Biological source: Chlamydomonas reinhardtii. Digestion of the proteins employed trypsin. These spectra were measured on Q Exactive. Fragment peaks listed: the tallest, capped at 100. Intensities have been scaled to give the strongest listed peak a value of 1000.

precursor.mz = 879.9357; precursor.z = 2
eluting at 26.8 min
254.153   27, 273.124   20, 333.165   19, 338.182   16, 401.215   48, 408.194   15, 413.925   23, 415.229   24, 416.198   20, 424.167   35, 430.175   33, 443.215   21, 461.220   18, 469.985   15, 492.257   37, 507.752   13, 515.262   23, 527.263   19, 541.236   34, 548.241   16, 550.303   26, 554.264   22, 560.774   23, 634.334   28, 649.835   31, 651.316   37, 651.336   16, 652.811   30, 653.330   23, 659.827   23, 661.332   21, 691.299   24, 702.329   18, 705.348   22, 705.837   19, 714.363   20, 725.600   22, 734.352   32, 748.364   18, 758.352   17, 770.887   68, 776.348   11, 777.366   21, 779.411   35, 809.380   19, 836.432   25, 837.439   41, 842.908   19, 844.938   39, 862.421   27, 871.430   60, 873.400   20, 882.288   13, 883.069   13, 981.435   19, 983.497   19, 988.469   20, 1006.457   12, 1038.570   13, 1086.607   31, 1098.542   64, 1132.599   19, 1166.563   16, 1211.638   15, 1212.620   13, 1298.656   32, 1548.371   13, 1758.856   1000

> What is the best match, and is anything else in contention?
AFGGQSLDFGKGGQAYR (confidence 0.99)

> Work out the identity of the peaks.
338.182 y2; 461.220 b5; 492.257 y9(2+); 548.241 b6; 649.835 y12(2+); 651.316 y6; 661.332 b7; 702.329 b15-H2O(2+); 705.348 y13-NH3(2+); 748.364 a8; 758.352 b8-H2O; 770.887 y15(2+); 776.348 b8; 779.411 y7; 836.432 y8; 871.430 precursor-NH3(2+); 983.497 y9; 1098.542 y10; 1211.638 y11; 1298.656 y12; 1758.856 precursor

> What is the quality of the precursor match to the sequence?
The computed m/z is 879.9315; the error is therefore +4.7 ppm.